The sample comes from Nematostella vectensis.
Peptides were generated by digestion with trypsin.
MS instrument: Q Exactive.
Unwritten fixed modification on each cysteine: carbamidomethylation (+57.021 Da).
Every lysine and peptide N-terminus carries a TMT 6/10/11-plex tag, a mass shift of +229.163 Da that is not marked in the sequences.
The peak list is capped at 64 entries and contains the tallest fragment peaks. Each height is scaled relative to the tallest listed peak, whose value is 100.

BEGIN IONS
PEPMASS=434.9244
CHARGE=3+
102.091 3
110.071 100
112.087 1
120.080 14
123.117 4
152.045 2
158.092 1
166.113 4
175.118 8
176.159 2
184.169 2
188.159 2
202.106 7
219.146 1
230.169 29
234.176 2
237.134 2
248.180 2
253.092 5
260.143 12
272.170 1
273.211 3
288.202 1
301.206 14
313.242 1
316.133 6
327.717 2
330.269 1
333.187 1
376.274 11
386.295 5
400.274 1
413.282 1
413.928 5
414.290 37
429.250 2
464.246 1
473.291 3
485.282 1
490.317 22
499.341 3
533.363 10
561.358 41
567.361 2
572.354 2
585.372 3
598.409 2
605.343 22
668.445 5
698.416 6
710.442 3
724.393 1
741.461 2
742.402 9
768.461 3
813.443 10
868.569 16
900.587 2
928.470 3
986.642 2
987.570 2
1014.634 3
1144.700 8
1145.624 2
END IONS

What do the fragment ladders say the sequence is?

Since the precursor at m/z 434.9244 has charge 3+, its neutral mass is 1301.751 Da.

The y ions, taken from the C-terminus, build up from water plus a proton (19.018):
y1 376.274: +357.256 = K(+229.16)
y2 490.317: +114.043 = N
y3 605.343: +115.026 = D
y4 742.402: +137.059 = H
Mass difference, last y ion to MH+: 560.36 = a gap of unknown composition

b ions read from the N-terminal end; the starting point is a proton (1.007):
b1 301.206: +300.199 = A with the terminal +229.16
b2 414.290: +113.084 = L/I
b3 561.358: +147.068 = F
b4 698.416: +137.058 = H
b5 813.443: +115.027 = D
The whole peptide (MH+ - H2O) lies 471.31 above the last b ion, matching a gap that may be K(+229.16) + N (this step gives no order)

The matched sequence, ALFHDNK, has a theoretical mass of 1301.750 Da. Note that the steps do not separate L from I.

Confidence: very high
Fragment assignments:
110.071	immonium H
120.080	immonium F
230.169	whole tag
253.092	int HD
273.211	a1
301.206	b1
376.274	y1
386.295	a2
414.290	b2
429.250	parent-NH3^3+
464.246	b6^2+
473.291	y2-NH3
490.317	y2
533.363	a3
561.358	b3
605.343	y3
698.416	b4
724.393	y4-H2O
742.402	y4
813.443	b5